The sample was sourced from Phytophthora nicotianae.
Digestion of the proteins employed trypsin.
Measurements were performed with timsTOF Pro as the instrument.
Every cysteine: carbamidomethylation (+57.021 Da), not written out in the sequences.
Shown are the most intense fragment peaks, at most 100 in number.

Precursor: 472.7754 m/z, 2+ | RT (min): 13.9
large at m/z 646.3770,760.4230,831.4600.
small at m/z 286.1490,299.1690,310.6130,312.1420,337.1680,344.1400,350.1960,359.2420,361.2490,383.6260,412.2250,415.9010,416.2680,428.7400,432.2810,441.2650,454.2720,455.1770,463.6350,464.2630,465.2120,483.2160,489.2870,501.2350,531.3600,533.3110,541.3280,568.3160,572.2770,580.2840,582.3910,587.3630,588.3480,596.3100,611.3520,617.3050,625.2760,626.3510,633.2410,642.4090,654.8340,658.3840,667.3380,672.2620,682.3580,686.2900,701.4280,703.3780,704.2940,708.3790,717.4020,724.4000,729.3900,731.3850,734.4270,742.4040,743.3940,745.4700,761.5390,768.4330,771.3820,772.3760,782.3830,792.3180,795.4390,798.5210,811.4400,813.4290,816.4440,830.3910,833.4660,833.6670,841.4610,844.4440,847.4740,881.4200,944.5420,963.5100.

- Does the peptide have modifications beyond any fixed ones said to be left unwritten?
  None to report.

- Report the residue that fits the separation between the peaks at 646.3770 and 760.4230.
  Difference 114.0460, in line with asparagine (N) (residue mass 114.0429).

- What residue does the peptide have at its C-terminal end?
  K, lysine.

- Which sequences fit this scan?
  1) LANDVATLK (confidence 99%)

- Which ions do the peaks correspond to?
  - b3+, 299.1690
- y3+, 361.2490
- y4+, 432.2810
- precursor-NH3++, 464.2630
- y5+, 531.3600
- y6+, 646.3770
- b7-H2O+, 667.3380
- y7-H2O+, 742.4040
- y7-NH3+, 743.3940
- y7+, 760.4230
- y8+, 831.4600
- precursor+, 944.5420

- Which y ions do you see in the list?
  y3, y4, y5, y6, y7 and y8.

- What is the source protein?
  PCI domain-containing protein (L915_18385, W2I277), residues 48 to 56 (shared; other genes: 3).